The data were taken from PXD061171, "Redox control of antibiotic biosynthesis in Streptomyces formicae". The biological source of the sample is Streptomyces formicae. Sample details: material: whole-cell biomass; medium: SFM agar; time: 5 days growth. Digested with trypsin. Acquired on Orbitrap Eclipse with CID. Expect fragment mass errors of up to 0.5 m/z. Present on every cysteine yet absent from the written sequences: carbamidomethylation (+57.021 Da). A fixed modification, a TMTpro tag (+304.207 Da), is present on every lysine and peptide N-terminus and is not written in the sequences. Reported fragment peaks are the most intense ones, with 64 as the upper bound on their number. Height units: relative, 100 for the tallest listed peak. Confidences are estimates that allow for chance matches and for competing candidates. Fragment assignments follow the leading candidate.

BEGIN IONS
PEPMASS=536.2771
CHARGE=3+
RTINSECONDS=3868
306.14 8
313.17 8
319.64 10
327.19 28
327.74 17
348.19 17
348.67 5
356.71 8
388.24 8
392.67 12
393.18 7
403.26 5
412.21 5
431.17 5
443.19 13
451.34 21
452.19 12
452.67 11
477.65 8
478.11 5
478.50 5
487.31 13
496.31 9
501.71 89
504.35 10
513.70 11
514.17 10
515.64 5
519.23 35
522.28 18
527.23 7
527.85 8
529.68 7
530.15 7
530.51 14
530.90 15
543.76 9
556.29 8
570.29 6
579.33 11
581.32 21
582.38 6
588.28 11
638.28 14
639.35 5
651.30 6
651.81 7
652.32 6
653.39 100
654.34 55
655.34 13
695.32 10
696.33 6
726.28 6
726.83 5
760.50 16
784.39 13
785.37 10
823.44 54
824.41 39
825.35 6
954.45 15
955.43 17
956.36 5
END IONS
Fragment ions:
306.14 y2
443.19 y3
556.29 y4
653.39 y5
327.19 y5^2
784.39 y6
392.67 y6^2
513.70 y9^2
581.32 b2
638.28 b3
695.32 b4
823.44 b5
412.21 b5^2
954.45 b6
477.65 b6^2
651.30 b9^2
403.26 b5-H2O^2
530.51 parent-H2O^3
582.38 b2 iso1
639.35 b3 iso1
654.34 y5 iso1
696.33 b4 iso1
Call: FEGGQMPLHMR - 99%
Modified residues: only the fixed ones
Formula: C64[13C]7H112N18[15N]2O18S2
Mass error: +0.9 ppm
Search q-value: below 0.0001
Source protein: Large ribosomal subunit protein uL15 (rplO, A0A291QDY6)
Organism: Streptomyces formicae
Neutral mass: 1605.809 Da
Order taken from the database: F1-E2, M10-R11